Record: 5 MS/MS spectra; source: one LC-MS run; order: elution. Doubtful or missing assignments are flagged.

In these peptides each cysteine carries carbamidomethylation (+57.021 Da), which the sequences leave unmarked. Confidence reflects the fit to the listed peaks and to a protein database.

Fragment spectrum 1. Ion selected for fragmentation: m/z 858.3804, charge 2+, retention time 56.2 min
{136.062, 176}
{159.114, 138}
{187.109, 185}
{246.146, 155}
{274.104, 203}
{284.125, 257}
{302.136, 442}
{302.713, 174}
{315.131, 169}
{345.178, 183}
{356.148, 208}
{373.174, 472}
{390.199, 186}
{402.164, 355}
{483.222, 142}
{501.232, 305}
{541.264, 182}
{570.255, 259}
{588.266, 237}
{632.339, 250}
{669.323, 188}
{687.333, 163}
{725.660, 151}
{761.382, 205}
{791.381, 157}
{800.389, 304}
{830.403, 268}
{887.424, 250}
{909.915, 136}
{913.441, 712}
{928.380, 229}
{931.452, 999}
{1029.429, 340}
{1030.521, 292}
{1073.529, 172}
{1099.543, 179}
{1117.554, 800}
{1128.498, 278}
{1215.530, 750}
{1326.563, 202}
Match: VSN[Deamidated]AQSVTS[Phospho]ERETNI (confidence 0.90)
Explained intensity: 76% | Protein match: Monocarboxylate transporter 2 (SLC16A7, O60669) | Order not shown by the fragments: V1-S2, R11-T13, N14-I15
Assignments: [(931.452, "y_8-H3PO4+"), (1117.554, "y_10-H3PO4+"), (1215.530, "y_10+"), (373.174, "b_4+"), (302.136, "b_3+"), (402.164, "int SN[Deamidated]AQ"), (1029.429, "y_8+"), (501.232, "b_5+"), (1030.521, "y_9-H3PO4+"), (1128.498, "y_9+"), (830.403, "y_7-H3PO4+"), (570.255, "b_6-H2O+"), (284.125, "b_3-H2O+"), (632.339, "y_5+"), (588.266, "b_6+"), (928.380, "y_7+"), (356.148, "b_4-NH3+"), (761.382, "y_6+"), (274.104, "int SN[Deamidated]A"), (1326.563, "y_11-NH3+"), (669.323, "b_7-H2O+"), (187.109, "b_2+"), (345.178, "a_4+"), (315.131, "int N[Deamidated]AQ"), (687.333, "b_7+"), (246.146, "y_2+"), (483.222, "b_5-H2O+"), (159.114, "a_2+")]

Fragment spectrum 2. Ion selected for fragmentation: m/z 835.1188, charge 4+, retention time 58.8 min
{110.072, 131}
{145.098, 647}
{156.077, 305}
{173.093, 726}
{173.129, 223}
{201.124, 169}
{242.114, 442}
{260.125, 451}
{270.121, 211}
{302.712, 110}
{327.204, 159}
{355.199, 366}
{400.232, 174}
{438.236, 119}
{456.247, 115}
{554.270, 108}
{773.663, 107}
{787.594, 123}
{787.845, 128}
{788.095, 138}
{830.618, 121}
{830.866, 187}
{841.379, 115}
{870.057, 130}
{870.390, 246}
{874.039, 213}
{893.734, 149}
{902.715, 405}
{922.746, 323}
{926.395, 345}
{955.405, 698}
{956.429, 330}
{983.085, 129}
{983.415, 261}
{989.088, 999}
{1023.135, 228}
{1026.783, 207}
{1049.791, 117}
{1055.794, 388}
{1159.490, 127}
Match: TASLTSASSVDGSRPQACTHSESS[Phospho]EGLGQVNH (confidence 0.25); alternatively TASLTSASSVDGSRPQACTHSES[Phospho]SEGLGQVNH (confidence 0.25); alternatively TASLTSASSVDGSRPQACTHS[Phospho]ESSEGLGQVNH (confidence 0.20); alternatively TASLTSASSVDGSRPQACT[Phospho]HSESSEGLGQVNH (confidence 0.10)
Same sequence; the site is what is uncertain.
Assignments for the leading candidate: [(989.088, "y_28+++"), (173.093, "b_2+"), (955.405, "y_27+++"), (145.098, "a_2+"), (260.125, "b_3+"), (242.114, "b_3-H2O+"), (902.715, "y_25+++"), (1055.794, "y_30+++"), (355.199, "b_4-H2O+"), (926.395, "y_26+++"), (156.077, "y_1+"), (173.129, "int SL-CO"), (270.121, "y_2+"), (1026.783, "y_29+++"), (830.866, "p-NH3++++"), (201.124, "int SL"), (110.072, "H immonium"), (1159.490, "y_21++"), (830.618, "p-H2O++++"), (456.247, "b_5-H2O+"), (554.270, "y_5+")]

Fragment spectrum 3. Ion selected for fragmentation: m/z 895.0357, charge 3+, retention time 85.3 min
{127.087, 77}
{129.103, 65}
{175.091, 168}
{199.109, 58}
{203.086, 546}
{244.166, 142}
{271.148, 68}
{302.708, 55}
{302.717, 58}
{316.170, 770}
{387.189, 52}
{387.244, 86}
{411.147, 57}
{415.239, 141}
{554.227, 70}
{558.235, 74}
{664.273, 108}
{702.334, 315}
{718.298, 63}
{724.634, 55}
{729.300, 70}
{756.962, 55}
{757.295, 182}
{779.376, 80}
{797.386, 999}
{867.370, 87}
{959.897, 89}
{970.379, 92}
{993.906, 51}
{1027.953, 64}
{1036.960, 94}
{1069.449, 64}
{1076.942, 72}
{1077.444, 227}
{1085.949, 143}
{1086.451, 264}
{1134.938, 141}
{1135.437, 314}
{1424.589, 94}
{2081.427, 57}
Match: AMIVPSS[Phospho]PSKT[Phospho]PEEVST[Phospho]PAEEEK (confidence 0.25); alternatively AMIVPSS[Phospho]PSKT[Phospho]PEEVS[Phospho]TPAEEEK (confidence 0.20); alternatively AMIVPSS[Phospho]PS[Phospho]KTPEEVST[Phospho]PAEEEK (confidence 0.15); alternatively AMIVPSS[Phospho]PS[Phospho]KTPEEVS[Phospho]TPAEEEK (confidence 0.10)
Same sequence; the site is what is uncertain.
Assignments for the leading candidate: [(316.170, "b_3+"), (203.086, "b_2+"), (702.334, "y_6+"), (1135.437, "y_19++ M+1"), (1086.451, "y_19-H3PO4++ M+1"), (175.091, "a_2+"), (1085.949, "y_19-H3PO4++"), (415.239, "b_4+"), (1134.938, "y_19++"), (664.273, "y_11++"), (1424.589, "y_12+"), (970.379, "y_8+"), (387.244, "a_4+"), (129.103, "y_1-H2O+"), (1069.449, "y_9+"), (387.189, "y_3-H2O+"), (993.906, "y_17-H3PO4++")]

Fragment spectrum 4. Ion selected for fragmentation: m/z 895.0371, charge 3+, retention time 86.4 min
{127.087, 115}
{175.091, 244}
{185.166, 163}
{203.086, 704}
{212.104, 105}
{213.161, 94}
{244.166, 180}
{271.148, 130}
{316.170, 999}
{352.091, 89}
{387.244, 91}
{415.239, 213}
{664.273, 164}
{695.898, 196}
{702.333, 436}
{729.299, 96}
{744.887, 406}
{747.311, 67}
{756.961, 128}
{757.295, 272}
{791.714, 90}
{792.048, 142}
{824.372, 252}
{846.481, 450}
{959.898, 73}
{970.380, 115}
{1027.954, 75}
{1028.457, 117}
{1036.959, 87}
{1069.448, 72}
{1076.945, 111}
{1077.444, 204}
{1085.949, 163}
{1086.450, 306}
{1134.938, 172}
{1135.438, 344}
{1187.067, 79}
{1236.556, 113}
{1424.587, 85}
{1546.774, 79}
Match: AMIVPSS[Phospho]PSKT[Phospho]PEEVST[Phospho]PAEEEK (confidence 0.15); alternatively AMIVPSS[Phospho]PSKT[Phospho]PEEVS[Phospho]TPAEEEK (confidence 0.15); alternatively AMIVPSS[Phospho]PS[Phospho]KTPEEVST[Phospho]PAEEEK (confidence 0.10); alternatively AMIVPSS[Phospho]PS[Phospho]KTPEEVS[Phospho]TPAEEEK (confidence 0.10)
Same sequence; the site is what is uncertain.
Assignments for the leading candidate: [(316.170, "b_3+"), (203.086, "b_2+"), (702.333, "y_6+"), (1135.438, "y_19++ M+1"), (1086.450, "y_19-H3PO4++ M+1"), (175.091, "a_2+"), (415.239, "b_4+"), (1134.938, "y_19++"), (664.273, "y_11++"), (185.166, "int IV-CO"), (1085.949, "y_19-H3PO4++"), (970.380, "y_8+"), (213.161, "int IV"), (387.244, "a_4+"), (352.091, "int PSS[Phospho]"), (1424.587, "y_12+"), (1069.448, "y_9+")]

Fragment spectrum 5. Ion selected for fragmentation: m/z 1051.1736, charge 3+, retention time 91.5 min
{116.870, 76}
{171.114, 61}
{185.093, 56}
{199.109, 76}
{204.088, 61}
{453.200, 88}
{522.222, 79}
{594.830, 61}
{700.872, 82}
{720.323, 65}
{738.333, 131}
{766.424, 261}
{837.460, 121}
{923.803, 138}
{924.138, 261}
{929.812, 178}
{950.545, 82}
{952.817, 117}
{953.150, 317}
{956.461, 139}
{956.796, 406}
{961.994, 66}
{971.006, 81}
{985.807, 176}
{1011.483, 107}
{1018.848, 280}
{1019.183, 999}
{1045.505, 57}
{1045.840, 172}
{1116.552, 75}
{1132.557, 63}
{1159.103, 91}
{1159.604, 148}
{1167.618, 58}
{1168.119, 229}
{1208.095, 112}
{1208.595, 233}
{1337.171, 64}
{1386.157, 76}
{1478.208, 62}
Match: TPSPPEEPSPLPSPTAS[Phospho]PNHTLAPASPAPAR (confidence 0.35); alternatively TPSPPEEPSPLPS[Phospho]PTASPNHTLAPASPAPAR (confidence 0.15)
Same sequence; the site is what is uncertain.
Assignments for the leading candidate: [(766.424, "y_8+"), (1045.840, "p-NH3+++ M+1"), (738.333, "b_7+"), (837.460, "y_9+"), (950.545, "y_10+"), (199.109, "b_2+"), (720.323, "b_7-H2O+"), (1132.557, "b_11+"), (594.830, "y_12++"), (171.114, "a_2+"), (1045.505, "p-NH3+++")]

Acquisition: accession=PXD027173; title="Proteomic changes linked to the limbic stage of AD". In terms of species, the sample is from Homo sapiens. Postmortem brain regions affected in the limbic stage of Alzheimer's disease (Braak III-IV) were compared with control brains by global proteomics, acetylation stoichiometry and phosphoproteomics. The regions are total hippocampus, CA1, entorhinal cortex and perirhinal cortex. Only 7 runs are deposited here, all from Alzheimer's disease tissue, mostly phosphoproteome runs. Sample conditions: material: brain tissue, perirhinal cortex; clinical group: Alzheimer's disease (Braak stage III-IV); extract: Fe(III)-IMAC phosphopeptide enrichment. Protease for the digest: trypsin. For these measurements the instrument was Q Exactive HF and fragmentation was done by HCD.